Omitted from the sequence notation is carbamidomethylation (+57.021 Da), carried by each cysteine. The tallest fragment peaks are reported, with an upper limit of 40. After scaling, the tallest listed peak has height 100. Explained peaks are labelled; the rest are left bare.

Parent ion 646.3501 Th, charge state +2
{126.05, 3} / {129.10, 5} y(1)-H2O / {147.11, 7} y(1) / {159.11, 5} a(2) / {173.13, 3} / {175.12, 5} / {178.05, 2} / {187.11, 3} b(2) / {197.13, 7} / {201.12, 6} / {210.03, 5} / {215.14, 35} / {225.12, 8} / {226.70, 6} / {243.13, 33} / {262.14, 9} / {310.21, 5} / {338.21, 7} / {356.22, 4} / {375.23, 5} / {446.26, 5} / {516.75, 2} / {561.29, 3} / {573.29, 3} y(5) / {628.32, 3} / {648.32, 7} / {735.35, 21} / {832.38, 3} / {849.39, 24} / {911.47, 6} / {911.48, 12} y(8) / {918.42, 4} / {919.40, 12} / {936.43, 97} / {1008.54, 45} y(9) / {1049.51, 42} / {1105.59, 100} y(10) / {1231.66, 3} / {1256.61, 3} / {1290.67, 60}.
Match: SVPPPIQPEAEK
Estimated probability: 60%
Neutral mass: 1290.686 Da

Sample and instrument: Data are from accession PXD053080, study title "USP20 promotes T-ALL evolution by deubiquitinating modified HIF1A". The sample analysed here came from Homo sapiens. Conditions of this sample: material: cell lysate immunoprecipitate; genotype: USP20-Flag overexpression; treatment: control IgG pull-down. The protease used was trypsin. Instrument for these spectra: Orbitrap Exploris 480. Fragment m/z values are singly charged equivalents where a charge could be assigned, and as recorded otherwise.